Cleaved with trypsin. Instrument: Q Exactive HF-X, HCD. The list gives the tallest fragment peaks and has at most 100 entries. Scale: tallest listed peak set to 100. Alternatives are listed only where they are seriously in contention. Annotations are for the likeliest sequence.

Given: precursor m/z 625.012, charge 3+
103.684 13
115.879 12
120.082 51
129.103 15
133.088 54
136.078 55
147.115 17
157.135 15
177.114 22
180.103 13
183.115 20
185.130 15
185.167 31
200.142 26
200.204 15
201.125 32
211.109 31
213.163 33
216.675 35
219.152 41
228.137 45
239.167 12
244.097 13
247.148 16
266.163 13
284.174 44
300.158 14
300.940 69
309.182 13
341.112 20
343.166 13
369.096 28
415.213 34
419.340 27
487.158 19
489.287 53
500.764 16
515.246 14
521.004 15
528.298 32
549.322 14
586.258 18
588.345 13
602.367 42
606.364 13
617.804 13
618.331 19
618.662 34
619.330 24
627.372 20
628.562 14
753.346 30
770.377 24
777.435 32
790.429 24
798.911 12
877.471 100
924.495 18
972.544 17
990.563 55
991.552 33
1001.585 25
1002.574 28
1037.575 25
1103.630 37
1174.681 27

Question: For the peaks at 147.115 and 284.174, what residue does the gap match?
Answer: They sit 137.059 apart, and that matches histidine (H) (residue mass 137.059).

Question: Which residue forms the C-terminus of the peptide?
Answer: The residue is lysine (K).

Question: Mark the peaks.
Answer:
147.115  y1 +K
284.174  y2 +H
415.213  y3 +M
528.298  y4 +L
627.372  y5 +V
790.429  y6 +Y
877.471  y7 +S
990.563  y8 +I
1103.630  y9 +I
1174.681  y10 +A
228.137  b2 +LN
586.258  b5 +END
770.377  b7 +LA
129.103  y1-H2O
266.163  y2-H2O
972.544  y8-H2O
211.109  b2-NH3
753.346  b7-NH3
200.142  a2
619.330  prec-NH3+++
300.158  int. DLA
343.166  int. NDL
136.078  immonium Y

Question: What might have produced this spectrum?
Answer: LNENDLAIISYVLMHK
P(correct): 99%
Other contenders: none in contention